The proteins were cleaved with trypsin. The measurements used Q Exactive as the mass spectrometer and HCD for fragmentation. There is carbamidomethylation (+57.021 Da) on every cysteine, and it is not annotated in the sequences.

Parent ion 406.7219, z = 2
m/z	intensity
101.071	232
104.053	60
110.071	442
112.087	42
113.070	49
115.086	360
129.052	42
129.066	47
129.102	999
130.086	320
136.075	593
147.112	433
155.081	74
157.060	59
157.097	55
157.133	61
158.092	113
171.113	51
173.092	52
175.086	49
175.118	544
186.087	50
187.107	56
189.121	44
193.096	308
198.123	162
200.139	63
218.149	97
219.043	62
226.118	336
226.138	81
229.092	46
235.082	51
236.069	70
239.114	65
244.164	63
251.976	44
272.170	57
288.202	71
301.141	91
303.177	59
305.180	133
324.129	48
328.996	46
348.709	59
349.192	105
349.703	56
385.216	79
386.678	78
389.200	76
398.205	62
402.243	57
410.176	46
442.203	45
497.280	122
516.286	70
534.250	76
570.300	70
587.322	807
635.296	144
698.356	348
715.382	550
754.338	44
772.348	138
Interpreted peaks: 101.07: imm(Q), 112.09: imm(R-NH3), 158.09: y1-NH3+, 175.12: y1+, 198.12: a2+, 226.12: b2+, 288.20: y2+, 385.22: y3-NH3+, 398.21: prec-NH3++, 402.24: y3+, 516.29: y4+, 570.30: y5-NH3+, 587.32: y5+, 698.36: y6-NH3+, 715.38: y6+
Call: PQANNIR
Confidence: high
Calculated monoisotopic mass: 811.4300 Da; Error: -1.0 ppm; Explained intensity: 36%; Measured neutral mass: 811.429 Da; Order not fixed by the main ion series: none